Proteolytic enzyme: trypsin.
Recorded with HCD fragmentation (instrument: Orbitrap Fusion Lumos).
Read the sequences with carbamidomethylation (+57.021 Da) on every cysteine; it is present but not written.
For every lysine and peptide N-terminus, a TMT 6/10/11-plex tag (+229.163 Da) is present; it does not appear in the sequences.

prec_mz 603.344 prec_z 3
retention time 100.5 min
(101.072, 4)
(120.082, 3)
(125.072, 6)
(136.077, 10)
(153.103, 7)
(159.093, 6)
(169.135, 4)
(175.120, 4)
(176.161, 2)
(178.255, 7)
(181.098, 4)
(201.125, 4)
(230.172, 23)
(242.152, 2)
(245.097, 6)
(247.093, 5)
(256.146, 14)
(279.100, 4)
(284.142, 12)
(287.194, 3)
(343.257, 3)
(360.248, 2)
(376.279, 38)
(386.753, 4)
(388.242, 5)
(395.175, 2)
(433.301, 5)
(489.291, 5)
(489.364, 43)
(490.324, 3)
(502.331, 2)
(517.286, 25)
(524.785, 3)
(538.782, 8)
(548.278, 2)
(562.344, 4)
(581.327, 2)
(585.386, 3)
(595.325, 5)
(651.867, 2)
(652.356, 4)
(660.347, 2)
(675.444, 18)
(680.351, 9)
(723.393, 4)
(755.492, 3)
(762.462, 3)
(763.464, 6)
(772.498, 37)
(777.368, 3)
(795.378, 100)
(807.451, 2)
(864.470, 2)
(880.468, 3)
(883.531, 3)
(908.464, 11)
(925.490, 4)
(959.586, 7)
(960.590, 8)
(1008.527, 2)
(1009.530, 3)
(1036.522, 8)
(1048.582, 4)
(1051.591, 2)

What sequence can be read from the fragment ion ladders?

Precursor (3+) at m/z 603.344: neutral mass 1807.010 Da.

Stepping through the y ions from the C-terminus, beginning from water plus a proton (19.018):
y1 376.279: +357.261 = K(+229.16)
y2 489.364: +113.085 = L/I
y3 675.444: +186.080 = W
y4 772.498: +97.054 = P
Step from the final y ion to the whole peptide (MH+): 1035.52 = unidentified residues

For the b series, read from the N-terminus and start from a proton (1.007):
b1 287.194: +286.187 = G with the terminal +229.16
b2 388.242: +101.048 = T
b3 517.286: +129.044 = E
b4 680.351: +163.065 = Y
b5 795.378: +115.027 = D
b6 908.464: +113.086 = L/I
b7 1036.522: +128.058 = Q

GTEYDLQPWLK is the matched peptide, and its calculated mass is 1806.992 Da. The masses do not tell L from I, so that choice is not read from the ladders.

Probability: 99%
Ion assignments: 101.07 imm. Q, 136.08 imm. Y, 159.09 imm. W, 230.17 cleaved tag, 242.15 int(LQ), 256.15 int(PW-CO), 279.10 int(YD), 284.14 int(PW), 287.19 b1, 360.25 a2, 376.28 y1, 386.75 y4²⁺, 388.24 b2, 489.29 a3, 489.36 y2, 517.29 b3, 652.36 a4, 675.44 y3, 680.35 b4, 772.50 y4, 777.37 b5-H2O, 795.38 b5, 880.47 a6, 883.53 y5-NH3, 908.46 b6, 1008.53 a7, 1009.53 a7 isotope, 1036.52 b7